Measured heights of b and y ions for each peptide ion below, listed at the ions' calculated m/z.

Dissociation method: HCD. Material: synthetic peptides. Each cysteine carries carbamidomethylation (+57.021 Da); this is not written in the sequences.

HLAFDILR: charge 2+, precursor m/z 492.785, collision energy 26
847.504,38 y7|810.451,2 b7|
734.420,100 y6|697.367,3 b6|
663.382,14 y5|584.283,6 b5|
516.314,3 y4|469.256,1 b4|
424.255,1 y7²⁺|401.287,14 y3|
332.195,1 y5²⁺|322.187,6 b3|
288.203,1 y2|251.150,66 b2|
175.119,7 y1

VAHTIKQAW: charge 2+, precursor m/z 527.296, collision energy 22
849.494,21 b8|778.457,11 b7|
746.420,28 y6|650.398,3 b6|
645.372,13 y5|532.288,9 y4|
522.303,6 b5|477.761,17 y8²⁺|
442.243,100 y7²⁺|425.251,26 b8²⁺|
409.219,10 b4|404.193,2 y3|
308.172,20 b3|276.134,12 y2|
205.113,1 b4²⁺|205.097,32 y1|
171.113,5 b2

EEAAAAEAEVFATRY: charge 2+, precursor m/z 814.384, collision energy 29
1369.675,17 y13|1298.638,28 y12|
1227.600,66 y11|1156.563,100 y10|
1085.526,78 y9|971.432,3 b10|
956.484,74 y8|885.446,43 y7|
872.363,4 b9|756.404,36 y6|
743.321,6 b8|672.284,10 b7|
657.336,51 y5|543.241,15 b6|
510.267,31 y4|472.204,27 b5|
439.230,18 y3|401.167,35 b4|
338.182,12 y2|330.130,58 b3|
259.092,41 b2|182.081,2 y1

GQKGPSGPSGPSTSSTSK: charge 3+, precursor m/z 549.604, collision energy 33
938.443,46 y10|853.416,34 b10|
851.411,56 y9|796.395,23 b9|
795.392,36 y17²⁺|794.389,100 y8|
731.363,42 y16²⁺|697.336,64 y7|
667.315,13 y15²⁺|638.804,12 y14²⁺|
613.294,11 b14²⁺|612.310,57 b7|
610.304,37 y6|555.289,12 b6|
546.762,12 y12²⁺|518.251,39 y11²⁺|
509.257,40 y5|426.209,18 y9²⁺|
422.225,9 y4|398.701,7 b9²⁺|
397.698,95 y8²⁺|371.204,11 b4|
234.145,9 y2|186.087,19 b2|
147.113,7 y1

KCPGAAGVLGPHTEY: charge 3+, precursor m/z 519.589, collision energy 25
972.479,4 y9|915.457,3 y8|
854.455,5 b9|816.389,79 y7|
741.371,93 b8|714.832,2 y14²⁺|
703.305,100 y6|688.343,37 b14²⁺|
646.283,35 y5|642.303,97 b7|
623.822,2 b13²⁺|586.291,3 y12²⁺|
585.281,10 b6|573.298,2 b12²⁺|
549.230,9 y4|514.244,11 b5|
458.232,2 y8²⁺|456.242,10 b10²⁺|
427.731,14 b9²⁺|412.171,1 y3|
408.698,50 y7²⁺|371.189,41 b8²⁺|
352.156,9 y6²⁺|323.645,2 y5²⁺|
321.655,28 b7²⁺|293.144,8 b6²⁺|
289.133,3 b2|182.081,41 y1

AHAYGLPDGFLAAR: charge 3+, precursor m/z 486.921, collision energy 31
1029.479,7 b10|882.410,18 b9|
846.447,25 y8|825.389,3 b8|
749.394,78 y7|634.367,78 y6|
613.309,100 b6|577.346,20 y5|
500.225,45 b5|443.204,7 b4|
430.277,91 y4|423.727,45 y8²⁺|
317.193,73 y3|280.140,20 b3|
246.156,13 y2|215.642,5 y4²⁺|
209.103,29 b2|175.119,21 y1

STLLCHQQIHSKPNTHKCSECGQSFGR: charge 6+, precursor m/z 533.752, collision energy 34
882.881,2 y15²⁺|811.352,3 y7|
796.383,2 b20³⁺|724.358,2 b18³⁺|
706.318,3 y18³⁺|653.322,3 b11²⁺|
651.321,11 y6|631.621,1 y16³⁺|
594.299,9 y5|575.286,2 b5|
466.241,100 y4|415.255,1 b4|
379.209,45 y3|302.171,4 b3|
233.624,5 y4²⁺|232.140,38 y2|
190.108,4 y3²⁺|189.087,25 b2|
175.119,12 y1

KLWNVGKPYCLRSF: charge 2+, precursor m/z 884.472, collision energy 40
1340.678,14 y11|1226.635,18 y10|
1127.567,52 y9|1070.545,11 y8|
942.450,100 y7|845.397,9 y6|
682.334,9 y5|641.377,4 b5|
542.309,3 b4|522.303,11 y4|
471.729,4 y7²⁺|428.266,19 b3|
409.219,9 y3|253.118,2 y2|
242.186,8 b2|166.086,10 y1

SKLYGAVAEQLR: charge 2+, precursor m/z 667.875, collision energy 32
1119.616,64 y10|1006.532,100 y9|
919.488,1 b9|843.468,87 y8|
790.446,1 b8|786.447,17 y7|
715.410,21 y6|624.359,6 y11²⁺|
620.340,3 b6|616.341,24 y5|
549.303,2 b5|545.304,7 y4|
492.282,10 b4|416.262,9 y3|
329.218,33 b3|288.203,1 y2|
216.134,50 b2|175.119,7 y1

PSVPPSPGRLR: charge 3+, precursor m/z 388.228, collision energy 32
879.516,4 y8|782.463,17 y7|
685.410,6 y6|598.378,7 y5|
533.312,12 y10²⁺|501.326,1 y4|
489.796,6 y9²⁺|440.262,100 y8²⁺|
391.735,41 y7²⁺|381.213,1 b4|
343.209,5 y6²⁺|299.693,5 y5²⁺|
288.203,1 y2|284.160,2 b3|
251.166,1 y4²⁺|185.092,21 b2|
175.119,9 y1

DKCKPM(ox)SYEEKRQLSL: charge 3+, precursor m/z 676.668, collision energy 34
1252.653,16 y10|1165.621,20 y9|
1002.558,40 y8|892.937,38 y14²⁺|
873.515,38 y7|812.922,46 y13²⁺|
748.874,100 y12²⁺|744.473,39 y6|
626.830,17 y10²⁺|616.378,25 y5|
532.255,23 b4|404.160,52 b3|
244.129,45 b2|219.134,29 y2|
132.102,42 y1